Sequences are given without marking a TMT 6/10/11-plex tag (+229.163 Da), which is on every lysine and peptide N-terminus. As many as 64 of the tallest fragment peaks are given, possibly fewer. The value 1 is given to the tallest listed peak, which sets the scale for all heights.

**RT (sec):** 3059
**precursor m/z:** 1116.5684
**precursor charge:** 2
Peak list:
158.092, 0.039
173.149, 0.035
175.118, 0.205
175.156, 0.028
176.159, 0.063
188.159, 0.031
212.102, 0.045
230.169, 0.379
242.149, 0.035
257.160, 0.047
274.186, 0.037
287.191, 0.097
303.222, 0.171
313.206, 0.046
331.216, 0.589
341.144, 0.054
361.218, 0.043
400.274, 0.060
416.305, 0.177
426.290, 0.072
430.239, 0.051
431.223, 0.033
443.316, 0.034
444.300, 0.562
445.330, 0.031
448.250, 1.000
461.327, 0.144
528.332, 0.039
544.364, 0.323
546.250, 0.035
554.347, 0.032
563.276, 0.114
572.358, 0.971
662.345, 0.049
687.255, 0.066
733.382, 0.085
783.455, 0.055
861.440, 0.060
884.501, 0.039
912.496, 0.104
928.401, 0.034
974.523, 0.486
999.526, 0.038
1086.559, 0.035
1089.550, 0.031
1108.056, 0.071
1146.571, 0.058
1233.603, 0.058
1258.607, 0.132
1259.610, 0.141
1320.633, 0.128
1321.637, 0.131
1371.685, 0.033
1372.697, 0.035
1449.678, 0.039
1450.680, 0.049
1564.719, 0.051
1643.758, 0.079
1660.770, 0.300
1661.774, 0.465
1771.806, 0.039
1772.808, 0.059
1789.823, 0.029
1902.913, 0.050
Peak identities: {"y1": 175.118, "y2": 274.186, "y3": 361.218, "y4": 448.250, "y5": 563.276, "y6": 662.345, "y7": 733.382, "y8": 861.440, "y9": 974.523, "y10": 1089.550, "y11": 1146.571, "y12": 1233.603, "y13": 1320.633, "y14": 1449.678, "y16": 1660.770, "b1": 331.216, "b2": 444.300, "b3": 572.358, "b5": 783.455, "b6": 912.496, "b7": 999.526, "b8": 1086.559, "b10": 1258.607, "b11": 1371.685, "y1-NH3": 158.092, "y2-NH3": 257.160, "y4-H2O": 430.239, "y4-NH3": 431.223, "y5-NH3": 546.250, "y16-NH3": 1643.758, "y17-NH3": 1771.806, "b2-H2O": 426.290, "b3-H2O": 554.347, "a1": 303.222, "a2": 416.305, "a3": 544.364, "a6": 884.501, "parent-NH3++": 1108.056, "int(PN)": 212.102, "int(LQ)": 242.149, "int(PNE)": 341.144, "cleaved tag": 230.169, "b10 iso1": 1259.610, "y13 iso1": 1321.637, "b11 iso1": 1372.697, "y14 iso1": 1450.680, "y16 iso1": 1661.774, "y17-NH3 iso1": 1772.808}
Candidates, best first:
* TLQPNESSGDLQAVDSSVR (confidence 99%)
Monoisotopic mass: 2231.1233 Da
Mass error: -0.5 ppm
Species: Drosophila melanogaster
Order not fixed by the main ion series: P4-N5

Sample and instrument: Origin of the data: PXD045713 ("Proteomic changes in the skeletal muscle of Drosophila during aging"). Source organism: Drosophila melanogaster. Sample details: run type: fraction series; strain: w1118; material: thorax (skeletal muscle), male; mixed conditions: age 1 week and 8 weeks; fraction: 4. The peptides result from digestion with trypsin. Recorded with HCD fragmentation (instrument: Orbitrap Fusion).